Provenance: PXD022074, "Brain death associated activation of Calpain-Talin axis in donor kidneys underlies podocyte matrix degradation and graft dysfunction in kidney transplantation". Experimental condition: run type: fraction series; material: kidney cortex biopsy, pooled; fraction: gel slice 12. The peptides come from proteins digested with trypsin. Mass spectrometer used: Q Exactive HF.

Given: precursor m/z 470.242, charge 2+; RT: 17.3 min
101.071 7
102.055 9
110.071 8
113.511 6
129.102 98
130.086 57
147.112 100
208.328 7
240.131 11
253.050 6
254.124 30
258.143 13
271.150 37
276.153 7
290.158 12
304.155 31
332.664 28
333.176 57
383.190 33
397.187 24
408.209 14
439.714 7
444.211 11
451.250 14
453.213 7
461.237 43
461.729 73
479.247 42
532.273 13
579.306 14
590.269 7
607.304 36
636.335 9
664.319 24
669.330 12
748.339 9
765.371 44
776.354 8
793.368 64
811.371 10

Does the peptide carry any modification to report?
Nope.

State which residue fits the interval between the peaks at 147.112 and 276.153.
Subtraction gives 129.041, which matches the residue mass of glutamate (E) (129.043).

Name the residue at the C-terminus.
Lysine, i.e. K.

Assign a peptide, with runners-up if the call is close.
NRHAQGEK
How sure: secure, 99%

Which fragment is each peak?
| m/z | ion |
|---|---|
| 147.112 | y1 |
| 276.153 | y2 |
| 333.176 | y3 |
| 461.237 | y4 |
| 532.273 | y5 |
| 669.330 | y6 |
| 271.150 | b2 |
| 408.209 | b3 |
| 479.247 | b4 |
| 607.304 | b5 |
| 304.155 | b5^2+ |
| 664.319 | b6 |
| 332.664 | b6^2+ |
| 793.368 | b7 |
| 397.187 | b7^2+ |
| 129.102 | y1-H2O |
| 130.086 | y1-NH3 |
| 258.143 | y2-H2O |
| 444.211 | y4-NH3 |
| 254.124 | b2-NH3 |
| 451.250 | a4 |
| 579.306 | a5 |
| 636.335 | a6 |
| 765.371 | a7 |
| 461.729 | prec-NH3^2+ |
| 101.071 | immonium Q |
| 102.055 | immonium E |
| 110.071 | immonium H |

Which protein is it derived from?
T-complex protein 1 subunit delta (CCT4, P50991), residues 482 to 489.

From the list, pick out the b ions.
b2, b3, b4, b5, b6 and b7.

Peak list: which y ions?
y1, y2, y3, y4, y5 and y6.